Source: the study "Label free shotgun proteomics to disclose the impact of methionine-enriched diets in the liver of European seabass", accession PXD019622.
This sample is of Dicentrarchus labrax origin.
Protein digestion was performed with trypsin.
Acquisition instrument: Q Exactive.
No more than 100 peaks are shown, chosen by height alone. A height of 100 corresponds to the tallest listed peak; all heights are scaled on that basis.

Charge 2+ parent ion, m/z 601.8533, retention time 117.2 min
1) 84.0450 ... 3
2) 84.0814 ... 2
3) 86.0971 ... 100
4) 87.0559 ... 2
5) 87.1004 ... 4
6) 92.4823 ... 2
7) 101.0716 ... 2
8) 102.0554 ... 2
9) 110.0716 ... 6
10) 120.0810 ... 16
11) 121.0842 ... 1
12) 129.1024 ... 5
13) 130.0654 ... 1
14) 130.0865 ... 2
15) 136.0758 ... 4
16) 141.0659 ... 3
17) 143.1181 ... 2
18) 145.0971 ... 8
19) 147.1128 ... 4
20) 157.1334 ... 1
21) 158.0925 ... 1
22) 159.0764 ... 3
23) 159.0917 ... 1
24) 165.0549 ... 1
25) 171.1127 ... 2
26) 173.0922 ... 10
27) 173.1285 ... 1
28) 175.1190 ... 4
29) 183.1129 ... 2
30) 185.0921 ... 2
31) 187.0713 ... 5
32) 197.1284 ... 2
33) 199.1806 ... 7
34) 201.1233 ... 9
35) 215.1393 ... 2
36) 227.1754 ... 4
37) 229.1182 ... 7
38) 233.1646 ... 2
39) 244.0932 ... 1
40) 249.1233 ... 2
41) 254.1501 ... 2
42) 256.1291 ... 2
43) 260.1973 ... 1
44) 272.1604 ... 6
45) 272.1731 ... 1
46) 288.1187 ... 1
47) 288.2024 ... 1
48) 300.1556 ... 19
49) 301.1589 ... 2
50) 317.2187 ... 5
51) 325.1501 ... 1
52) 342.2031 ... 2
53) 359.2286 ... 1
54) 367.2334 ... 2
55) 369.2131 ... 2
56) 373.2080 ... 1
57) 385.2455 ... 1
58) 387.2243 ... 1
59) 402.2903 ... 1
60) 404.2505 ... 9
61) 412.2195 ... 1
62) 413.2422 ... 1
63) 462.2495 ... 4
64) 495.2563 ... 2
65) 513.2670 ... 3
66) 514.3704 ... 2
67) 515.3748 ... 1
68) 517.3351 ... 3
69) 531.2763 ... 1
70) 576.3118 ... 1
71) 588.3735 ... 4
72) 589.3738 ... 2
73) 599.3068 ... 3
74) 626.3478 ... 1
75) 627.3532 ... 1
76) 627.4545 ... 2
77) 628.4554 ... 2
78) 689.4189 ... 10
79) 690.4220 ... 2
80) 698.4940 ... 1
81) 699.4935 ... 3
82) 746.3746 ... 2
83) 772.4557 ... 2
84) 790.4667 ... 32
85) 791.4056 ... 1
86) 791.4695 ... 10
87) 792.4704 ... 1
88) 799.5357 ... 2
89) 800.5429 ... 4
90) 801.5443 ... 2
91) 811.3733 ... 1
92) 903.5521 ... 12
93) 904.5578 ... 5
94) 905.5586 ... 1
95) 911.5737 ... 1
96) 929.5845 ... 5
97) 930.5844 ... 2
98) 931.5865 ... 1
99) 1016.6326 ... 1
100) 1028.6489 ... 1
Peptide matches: {"ADIITTALSGIK": "99%"}
PTMs: none; Elemental formula: C53H95N13O18; Mass error: +0.2 ppm; Explained intensity: 68%; Bond coverage: 10 of 11; Protein match: Polyribonucleotide nucleotidyltransferase 1, mitochondrial (LOC127379393, A0A8P4GA33); Protein positions: 394-405; Protein's organism: Dicentrarchus labrax; Neutral mass: 1201.692 Da; Stretches of unproven order: A1-D2
Identified fragments:
  84.0814 imm(K-17)
  86.0971 imm(L/I)
  87.1004 imm(L/I) iso1
  129.1024 y(1)-18
  130.0865 y(1)-17
  143.1181 int. GI-28
  147.1128 y(1)
  159.0764 a(2)
  171.1127 int. GI
  173.1285 int. LS-28
  183.1129 int. LS-18
  187.0713 b(2)
  197.1284 int. IT-18
  199.1806 int. II-28
  201.1233 int. LS
  215.1393 int. IT
  227.1754 int. II
  229.1182 int. DI
  260.1973 y(2)
  272.1604 a(3)
  300.1556 b(3)
  301.1589 b(3) iso1
  317.2187 y(3)
  342.2031 int. DII
  373.2080 int. TALS
  385.2455 a(4)
  387.2243 y(4)-17
  404.2505 y(4)
  413.2422 b(4)
  517.3351 y(5)
  588.3735 y(6)
  589.3738 y(6) iso1
  689.4189 y(7)
  690.4220 y(7) iso1
  772.4557 y(8)-18
  790.4667 y(8)
  791.4695 y(8) iso1
  792.4704 y(8) iso2
  903.5521 y(9)
  904.5578 y(9) iso1
  905.5586 y(9) iso2
  1016.6326 y(10)
Looks chimeric with: TAVETAILLLR [z=2] - b(2) 173.0922, y(1) 175.1190, y(2) 288.2024, y(4) 514.3704, y(5) 627.4545, y(6) 698.4940, y(7) 799.5357